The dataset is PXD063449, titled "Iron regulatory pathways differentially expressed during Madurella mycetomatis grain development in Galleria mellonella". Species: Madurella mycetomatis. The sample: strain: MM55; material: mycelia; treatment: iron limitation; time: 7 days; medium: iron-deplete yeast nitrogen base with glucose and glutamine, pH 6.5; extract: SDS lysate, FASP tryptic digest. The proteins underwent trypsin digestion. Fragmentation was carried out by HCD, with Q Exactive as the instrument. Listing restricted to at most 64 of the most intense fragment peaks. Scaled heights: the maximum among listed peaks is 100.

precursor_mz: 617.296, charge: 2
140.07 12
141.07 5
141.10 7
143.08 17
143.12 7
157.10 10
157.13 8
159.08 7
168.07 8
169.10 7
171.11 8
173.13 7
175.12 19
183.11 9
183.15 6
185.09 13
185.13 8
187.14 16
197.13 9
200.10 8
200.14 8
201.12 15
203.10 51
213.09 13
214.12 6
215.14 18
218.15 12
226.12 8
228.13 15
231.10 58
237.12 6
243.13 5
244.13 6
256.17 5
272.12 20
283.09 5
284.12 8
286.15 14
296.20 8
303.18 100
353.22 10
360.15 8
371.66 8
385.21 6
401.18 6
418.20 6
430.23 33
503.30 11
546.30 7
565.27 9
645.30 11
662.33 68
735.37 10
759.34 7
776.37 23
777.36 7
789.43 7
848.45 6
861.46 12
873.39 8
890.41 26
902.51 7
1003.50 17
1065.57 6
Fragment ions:
m/z 303.18: y2
m/z 662.33: y5
m/z 231.10: b2
m/z 203.10: a2
m/z 890.41: y7
m/z 776.37: y6
m/z 175.12: y1
m/z 215.14: internal EL-CO
m/z 1003.50: y8
m/z 228.13: internal LN
m/z 286.15: y2-NH3
m/z 213.09: b2-H2O
m/z 645.30: y5-NH3
m/z 565.27: y4
m/z 873.39: y7-NH3
m/z 200.14: internal LN-CO
m/z 360.15: internal PFD
m/z 759.34: y6-NH3
m/z 418.20: y3
m/z 401.18: y3-NH3
m/z 243.13: internal EL
Ranking:
#1 TELNNPFDQR (prob. 99%)
Mods: none | Molecular formula: C52H80N16O19 | Calculated monoisotopic mass: 1232.5786 Da | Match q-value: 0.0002 | Protein: Lysine--tRNA ligase (MMYC01_200066, A0A150ASN7) | Residues: 515-524 | Organism: Madurella mycetomatis | Peptide ends: one end was not made by the enzyme | Order not fixed by the main ion series: T1-E2